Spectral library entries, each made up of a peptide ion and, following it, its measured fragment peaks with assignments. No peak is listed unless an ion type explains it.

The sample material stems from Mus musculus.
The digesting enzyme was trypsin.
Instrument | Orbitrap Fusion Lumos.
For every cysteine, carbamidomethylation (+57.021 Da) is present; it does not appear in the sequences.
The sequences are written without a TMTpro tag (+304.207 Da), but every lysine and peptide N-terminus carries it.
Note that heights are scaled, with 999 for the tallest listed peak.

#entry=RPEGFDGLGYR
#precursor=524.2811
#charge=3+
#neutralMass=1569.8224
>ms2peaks
112.087 77 [imm. R-NH3]; 120.081 283 [imm. F]; 136.075 514 [imm. Y]
158.092 179 [y1-NH3]; 175.119 433 [y1]; 305.212 271 [intact tag]
321.155 104 [y2-NH3]; 378.177 114 [y3-NH3]; 395.203 95 [y3]
541.342 90 [b2-NH3]; 546.219 99 [int PEGFD]; 565.309 999 [y5]
680.336 188 [y6]; 727.405 112 [b4-NH3]; 884.425 383 [y8]
1006.527 281 [b6]; 1013.467 98 [y9]; 1063.548 326 [b7]
1110.519 900 [y10]; 1148.636 130 [a8]; 1176.632 107 [b8]
1233.654 266 [b9]; 1570.828 645 [p]
END
ID confidence: very strong